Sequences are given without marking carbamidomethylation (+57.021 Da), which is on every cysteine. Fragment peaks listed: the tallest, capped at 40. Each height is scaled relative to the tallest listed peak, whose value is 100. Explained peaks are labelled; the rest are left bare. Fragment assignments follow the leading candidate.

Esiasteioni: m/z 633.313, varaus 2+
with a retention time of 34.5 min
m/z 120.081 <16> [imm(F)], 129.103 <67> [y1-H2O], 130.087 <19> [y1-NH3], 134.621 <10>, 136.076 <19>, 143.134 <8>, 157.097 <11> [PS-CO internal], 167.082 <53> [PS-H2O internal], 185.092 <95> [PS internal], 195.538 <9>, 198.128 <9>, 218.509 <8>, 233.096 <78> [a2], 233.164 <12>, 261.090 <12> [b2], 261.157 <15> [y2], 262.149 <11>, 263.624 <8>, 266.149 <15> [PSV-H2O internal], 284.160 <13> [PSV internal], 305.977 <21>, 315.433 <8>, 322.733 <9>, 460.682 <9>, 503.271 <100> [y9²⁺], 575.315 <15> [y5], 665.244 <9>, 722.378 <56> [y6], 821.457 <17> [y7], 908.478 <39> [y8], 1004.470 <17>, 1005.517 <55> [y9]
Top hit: EMPSVFGKENK
Posterior probability: 0.99
PTMs: none | Bond coverage: 6 of 10 | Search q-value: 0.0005 | Residues whose order the peaks leave open: E1-M2, G7-E9, N10-K11

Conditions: The biological material was derived from Homo sapiens. Conditions of this sample: run type: fraction series; material: kidney cortex biopsy, pooled; fraction: gel slice 12. Digest: trypsin. Spectra were acquired on Q Exactive HF.